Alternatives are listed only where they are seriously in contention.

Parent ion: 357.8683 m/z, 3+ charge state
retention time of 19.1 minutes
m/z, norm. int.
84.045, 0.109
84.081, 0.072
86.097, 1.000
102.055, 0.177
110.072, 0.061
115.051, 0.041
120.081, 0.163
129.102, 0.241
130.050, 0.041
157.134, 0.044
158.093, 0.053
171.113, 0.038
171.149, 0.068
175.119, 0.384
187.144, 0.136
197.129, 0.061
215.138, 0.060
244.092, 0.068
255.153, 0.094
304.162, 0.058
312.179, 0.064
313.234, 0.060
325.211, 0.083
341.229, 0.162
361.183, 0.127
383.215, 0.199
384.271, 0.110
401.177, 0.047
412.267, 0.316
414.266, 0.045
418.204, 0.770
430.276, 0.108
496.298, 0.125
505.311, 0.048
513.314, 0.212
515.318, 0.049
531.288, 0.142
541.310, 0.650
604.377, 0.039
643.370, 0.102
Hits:
* RAIAELGGER, probability 0.99
PTMs: none
Formula: C44H78N16O15
Calculated mass: 1070.5833 Da
Precursor error: -0.2 ppm
Matched intensity: 70%
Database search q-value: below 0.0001
From protein: Transketolase (TK) (tktB, Q0RP63)
Residues: 231-240
Residues the ladder does not order: R1-I3
Peak identities: 175.119 y1 +R; 304.162 y2 +E; 361.183 y3 +G; 418.204 y4 +G; 531.288 y5 +L; 341.229 b3 +RAI; 412.267 b4 +A; 541.310 b5 +E; 158.093 y1-NH3; 401.177 y4-NH3; 313.234 a3; 384.271 a4; 513.314 a5; 115.051 internal GG; 171.113 internal LG; 244.092 internal GGE; 84.045 Imm-E-H2O; 86.097 Imm-L/I; 102.055 Imm-E

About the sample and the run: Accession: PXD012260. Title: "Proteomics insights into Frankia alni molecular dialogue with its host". The material is from Frankia alni ACN14a. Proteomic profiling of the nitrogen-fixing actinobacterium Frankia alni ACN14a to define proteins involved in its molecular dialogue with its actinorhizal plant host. The peptides come from proteins digested with trypsin. Note that the instrument was Q Exactive.